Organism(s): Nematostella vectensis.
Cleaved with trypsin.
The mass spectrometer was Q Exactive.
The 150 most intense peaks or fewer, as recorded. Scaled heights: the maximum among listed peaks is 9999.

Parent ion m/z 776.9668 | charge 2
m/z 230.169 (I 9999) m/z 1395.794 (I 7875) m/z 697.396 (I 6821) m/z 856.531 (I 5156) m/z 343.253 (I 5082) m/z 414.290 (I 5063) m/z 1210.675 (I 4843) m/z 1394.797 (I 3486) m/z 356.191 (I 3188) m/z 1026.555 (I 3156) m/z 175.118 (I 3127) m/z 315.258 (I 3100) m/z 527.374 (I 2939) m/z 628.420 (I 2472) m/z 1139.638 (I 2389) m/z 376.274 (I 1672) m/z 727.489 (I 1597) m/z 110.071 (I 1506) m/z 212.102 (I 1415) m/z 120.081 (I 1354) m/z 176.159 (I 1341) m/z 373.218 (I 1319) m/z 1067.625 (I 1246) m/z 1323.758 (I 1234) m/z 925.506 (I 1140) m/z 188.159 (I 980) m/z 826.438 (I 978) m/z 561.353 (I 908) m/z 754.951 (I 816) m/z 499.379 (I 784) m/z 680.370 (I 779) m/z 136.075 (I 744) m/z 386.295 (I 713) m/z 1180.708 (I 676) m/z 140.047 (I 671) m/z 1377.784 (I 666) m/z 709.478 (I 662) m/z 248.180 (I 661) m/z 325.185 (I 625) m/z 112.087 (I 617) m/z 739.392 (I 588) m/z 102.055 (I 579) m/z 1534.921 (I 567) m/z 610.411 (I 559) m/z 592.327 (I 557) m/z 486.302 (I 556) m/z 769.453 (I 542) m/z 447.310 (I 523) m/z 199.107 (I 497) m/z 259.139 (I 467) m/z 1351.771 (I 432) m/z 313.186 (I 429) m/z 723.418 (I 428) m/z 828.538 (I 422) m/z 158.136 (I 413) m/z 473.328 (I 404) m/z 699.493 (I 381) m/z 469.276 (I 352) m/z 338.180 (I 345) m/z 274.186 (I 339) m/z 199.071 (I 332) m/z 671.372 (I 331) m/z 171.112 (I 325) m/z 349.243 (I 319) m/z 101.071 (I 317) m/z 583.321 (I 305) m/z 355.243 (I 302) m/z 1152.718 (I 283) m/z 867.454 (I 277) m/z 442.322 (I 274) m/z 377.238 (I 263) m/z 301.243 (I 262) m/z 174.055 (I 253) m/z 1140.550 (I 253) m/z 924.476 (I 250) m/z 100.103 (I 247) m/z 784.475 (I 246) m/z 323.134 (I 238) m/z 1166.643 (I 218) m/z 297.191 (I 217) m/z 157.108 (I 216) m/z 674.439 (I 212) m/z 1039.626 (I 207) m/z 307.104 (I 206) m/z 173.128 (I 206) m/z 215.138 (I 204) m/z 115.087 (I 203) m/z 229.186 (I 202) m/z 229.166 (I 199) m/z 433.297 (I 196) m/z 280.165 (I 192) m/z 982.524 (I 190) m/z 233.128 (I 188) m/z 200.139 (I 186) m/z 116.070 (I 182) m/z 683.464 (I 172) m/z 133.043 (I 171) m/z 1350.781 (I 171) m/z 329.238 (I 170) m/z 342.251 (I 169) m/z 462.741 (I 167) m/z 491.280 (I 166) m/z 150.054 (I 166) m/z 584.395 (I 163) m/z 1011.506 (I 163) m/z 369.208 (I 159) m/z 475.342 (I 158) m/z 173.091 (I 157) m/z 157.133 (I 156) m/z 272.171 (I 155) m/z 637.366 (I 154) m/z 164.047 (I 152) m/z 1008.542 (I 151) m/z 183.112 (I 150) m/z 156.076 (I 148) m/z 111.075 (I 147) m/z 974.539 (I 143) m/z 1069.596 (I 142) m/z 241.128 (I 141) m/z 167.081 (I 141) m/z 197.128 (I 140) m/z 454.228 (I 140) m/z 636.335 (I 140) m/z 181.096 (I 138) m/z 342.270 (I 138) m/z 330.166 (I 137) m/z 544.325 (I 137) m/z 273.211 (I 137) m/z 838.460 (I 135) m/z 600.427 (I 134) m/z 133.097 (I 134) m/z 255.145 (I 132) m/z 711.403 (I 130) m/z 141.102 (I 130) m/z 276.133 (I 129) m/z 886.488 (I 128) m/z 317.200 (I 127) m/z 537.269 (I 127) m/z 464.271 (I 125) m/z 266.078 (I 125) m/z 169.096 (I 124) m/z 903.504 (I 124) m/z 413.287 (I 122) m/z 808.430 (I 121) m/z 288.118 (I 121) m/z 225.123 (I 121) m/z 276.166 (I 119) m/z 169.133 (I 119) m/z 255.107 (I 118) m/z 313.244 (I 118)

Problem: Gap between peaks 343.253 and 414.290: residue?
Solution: Gap 71.037: alanine (A), residue mass 71.037.

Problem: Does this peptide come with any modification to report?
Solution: Yes, as follows: a TMT 6/10/11-plex tag on the N-terminus.

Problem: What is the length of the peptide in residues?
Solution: The peptide has 12 residues.

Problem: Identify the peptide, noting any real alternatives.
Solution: [TMT6plex]-LAITVEPNLPTR
ID confidence: 0.99

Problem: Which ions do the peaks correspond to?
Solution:
102.055: immonium E
112.087: immonium R-NH3
157.108: y1-H2O
171.112: internal PT-CO
175.118: y1
181.096: internal PT-H2O
197.128: internal IT-H2O
199.107: internal PT
212.102: internal PN
215.138: internal IT
230.169: intact tag
259.139: y2-NH3
276.166: y2
315.258: a1
325.185: internal PNL
330.166: internal TVE
343.253: b1
356.191: y3-NH3
373.218: y3
386.295: a2
414.290: b2
454.228: internal EPNL
469.276: y4-NH3
486.302: y4
499.379: a3
527.374: b3
583.321: y5-NH3
600.427: a4
610.411: b4-H2O
628.420: b4
680.370: y6-NH3
697.396: y6
699.493: a5
709.478: b5-H2O
727.489: b5
808.430: y7-H2O
826.438: y7
828.538: a6
856.531: b6
925.506: y8
1008.542: y9-H2O
1026.555: y9
1039.626: a8
1067.625: b8
1139.638: y10
1152.718: a9
1180.708: b9
1210.675: y11

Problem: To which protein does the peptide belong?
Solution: Uncharacterized protein (NEMVEDRAFT_v1g217186, A7STC3), residues 151 to 162.

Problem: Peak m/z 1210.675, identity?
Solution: The signal at m/z 1210.675 corresponds to y11, namely the last 11 residues (AITVEPNLPTR), charge 1+.